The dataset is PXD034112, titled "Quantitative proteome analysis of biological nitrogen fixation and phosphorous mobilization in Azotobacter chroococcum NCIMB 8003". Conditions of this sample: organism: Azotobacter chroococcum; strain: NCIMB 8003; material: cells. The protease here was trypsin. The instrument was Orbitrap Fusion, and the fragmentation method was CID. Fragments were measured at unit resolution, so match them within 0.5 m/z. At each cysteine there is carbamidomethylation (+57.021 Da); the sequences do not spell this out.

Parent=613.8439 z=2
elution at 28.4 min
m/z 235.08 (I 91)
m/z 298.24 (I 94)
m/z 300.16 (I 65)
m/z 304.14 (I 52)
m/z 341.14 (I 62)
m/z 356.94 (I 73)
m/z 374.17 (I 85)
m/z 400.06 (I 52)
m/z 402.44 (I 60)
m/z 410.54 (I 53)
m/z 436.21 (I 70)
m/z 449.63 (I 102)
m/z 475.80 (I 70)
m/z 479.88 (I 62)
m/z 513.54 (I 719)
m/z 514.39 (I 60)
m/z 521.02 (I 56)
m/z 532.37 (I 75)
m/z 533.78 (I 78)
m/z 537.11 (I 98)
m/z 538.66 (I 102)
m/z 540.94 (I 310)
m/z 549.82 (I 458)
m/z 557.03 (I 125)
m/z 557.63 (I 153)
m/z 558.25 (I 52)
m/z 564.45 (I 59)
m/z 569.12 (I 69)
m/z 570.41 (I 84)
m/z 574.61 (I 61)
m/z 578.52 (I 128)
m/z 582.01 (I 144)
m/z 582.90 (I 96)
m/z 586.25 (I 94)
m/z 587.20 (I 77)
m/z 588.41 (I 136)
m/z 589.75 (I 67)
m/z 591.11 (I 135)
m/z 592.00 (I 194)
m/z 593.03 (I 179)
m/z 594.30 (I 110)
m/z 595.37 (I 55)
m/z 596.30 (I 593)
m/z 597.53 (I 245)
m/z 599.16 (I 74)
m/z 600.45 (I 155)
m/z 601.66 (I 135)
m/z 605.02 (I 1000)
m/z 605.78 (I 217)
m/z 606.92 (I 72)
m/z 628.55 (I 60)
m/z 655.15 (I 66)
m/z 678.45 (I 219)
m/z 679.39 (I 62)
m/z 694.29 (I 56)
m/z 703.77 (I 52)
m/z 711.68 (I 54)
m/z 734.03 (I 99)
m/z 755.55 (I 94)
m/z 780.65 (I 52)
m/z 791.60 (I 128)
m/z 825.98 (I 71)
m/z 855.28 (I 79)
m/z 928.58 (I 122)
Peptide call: NSPHLEVFRK, probability 0.99
Calculated monoisotopic mass: 1225.6568 Da | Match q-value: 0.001 | Order not shown by the fragments: L5-R9
Ions assigned: b4+ 436.21, y8++ 513.54, b9++ 540.94, y9++ 557.03, precursor-H2O++ 605.02, y5+ or b6+ 678.45, y6+ 791.60, y7+ 928.58